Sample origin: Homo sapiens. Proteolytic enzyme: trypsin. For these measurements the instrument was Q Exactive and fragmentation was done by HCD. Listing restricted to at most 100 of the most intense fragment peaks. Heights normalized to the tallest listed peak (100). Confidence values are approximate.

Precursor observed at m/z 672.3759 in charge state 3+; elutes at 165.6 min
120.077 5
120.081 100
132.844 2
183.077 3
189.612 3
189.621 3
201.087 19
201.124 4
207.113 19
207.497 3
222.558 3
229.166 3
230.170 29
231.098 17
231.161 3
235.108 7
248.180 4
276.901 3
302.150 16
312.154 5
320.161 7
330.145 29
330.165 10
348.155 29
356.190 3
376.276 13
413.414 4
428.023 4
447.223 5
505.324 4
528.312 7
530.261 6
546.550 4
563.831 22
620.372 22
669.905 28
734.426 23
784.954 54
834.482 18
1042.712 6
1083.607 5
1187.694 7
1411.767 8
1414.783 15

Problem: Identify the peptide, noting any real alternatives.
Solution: [+42.0106]-ASFVTEVLAHSGRLEK[+229.1629] (0.99)

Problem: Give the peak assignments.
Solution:
mz,ion
120.081,Imm-F
784.954,y12^2
348.155,b3
230.170,tag ion
330.145,b3-H2O
669.905,y10^2
734.426,y11^2
563.831,y8^2
620.372,y9^2
207.113,int SF-CO
201.087,b2
834.482,y13^2
231.098,int TE
376.276,y1
330.165,int VTE
528.312,y7^2
235.108,int SF
320.161,a3
530.261,b5-H2O
447.223,b4
312.154,int VTE-H2O
201.124,int VT
183.077,b2-H2O

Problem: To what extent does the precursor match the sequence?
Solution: Calculated m/z 672.3756 implies an error of +0.4 ppm.